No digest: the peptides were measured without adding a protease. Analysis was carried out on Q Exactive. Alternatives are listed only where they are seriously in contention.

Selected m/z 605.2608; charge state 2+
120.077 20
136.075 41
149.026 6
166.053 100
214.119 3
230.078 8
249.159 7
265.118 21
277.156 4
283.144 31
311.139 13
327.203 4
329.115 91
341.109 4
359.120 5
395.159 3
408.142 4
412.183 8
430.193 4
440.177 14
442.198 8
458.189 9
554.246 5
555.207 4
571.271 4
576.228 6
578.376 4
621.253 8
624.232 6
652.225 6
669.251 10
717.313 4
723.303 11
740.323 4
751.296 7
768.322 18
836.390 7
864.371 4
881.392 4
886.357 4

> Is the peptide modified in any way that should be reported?
Yes, report oxidation on M9.

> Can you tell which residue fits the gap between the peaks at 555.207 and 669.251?
Measured gap 114.044 versus residue mass 114.043: a match to asparagine (N).

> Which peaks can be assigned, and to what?
166.053 [y1 +M(ox)], 329.115 [y2 +Y], 442.198 [y3 +L], 311.139 [b2 +FY], 440.177 [b3 +E], 555.207 [b4 +D], 669.251 [b5 +N], 768.322 [b6 +V], 881.392 [b7 +L], 265.118 [y2-64], 652.225 [b5-17], 751.296 [b6-17], 864.371 [b7-17], 283.144 [a2], 412.183 [a3], 740.323 [a6], 214.119 [int(NV)], 230.078 [int(DN)], 249.159 [int(LY-28)], 277.156 [int(LY)], 327.203 [int(NVL)], 341.109 [int(EDN-18)], 359.120 [int(EDN)], 458.189 [int(EDNV)], 136.075 [imm(Y)]

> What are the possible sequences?
FYEDNVLYM(ox)
ID confidence: 99%
Alternative assignments: none found

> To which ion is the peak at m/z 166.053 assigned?
Ion y1 is the peak at m/z 166.053: the last residue (M), charge 1+.

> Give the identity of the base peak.
The peak at m/z 166.053 is y1: the last residue (M), charge 1+.

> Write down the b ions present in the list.
b2, b3, b4, b5, b6 and b7.